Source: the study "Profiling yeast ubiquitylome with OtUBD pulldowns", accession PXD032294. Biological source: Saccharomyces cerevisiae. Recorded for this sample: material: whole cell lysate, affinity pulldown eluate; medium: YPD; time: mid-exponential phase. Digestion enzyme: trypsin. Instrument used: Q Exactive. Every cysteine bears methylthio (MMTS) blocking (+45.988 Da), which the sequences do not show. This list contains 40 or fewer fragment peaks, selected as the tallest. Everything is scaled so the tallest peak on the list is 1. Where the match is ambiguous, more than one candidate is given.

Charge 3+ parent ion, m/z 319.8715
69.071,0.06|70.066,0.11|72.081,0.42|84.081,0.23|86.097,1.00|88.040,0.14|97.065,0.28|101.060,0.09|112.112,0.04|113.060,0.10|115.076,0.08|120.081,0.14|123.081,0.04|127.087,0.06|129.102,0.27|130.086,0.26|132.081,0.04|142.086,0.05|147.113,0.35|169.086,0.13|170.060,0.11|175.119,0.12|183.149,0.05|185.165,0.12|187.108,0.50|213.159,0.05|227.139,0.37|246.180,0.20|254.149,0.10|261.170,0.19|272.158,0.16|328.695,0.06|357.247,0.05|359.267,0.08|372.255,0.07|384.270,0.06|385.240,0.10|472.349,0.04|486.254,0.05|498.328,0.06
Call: KLDELLVK (prob. 98%)
Matched intensity: 47%; Protein match: Chromatin-remodeling ATPase INO80 (INO80, P53115); Neutral mass: 956.593 Da; Order not shown by the fragments: K1-E4
Peaks accounted for: 147.113 y1, 246.180 y2, 359.267 y3, 472.349 y4, 486.254 b4, 129.102 y1-H2O, 130.086 y1-NH3, 72.081 immonium V, 84.081 immonium K-NH3, 86.097 immonium L/I, 88.040 immonium D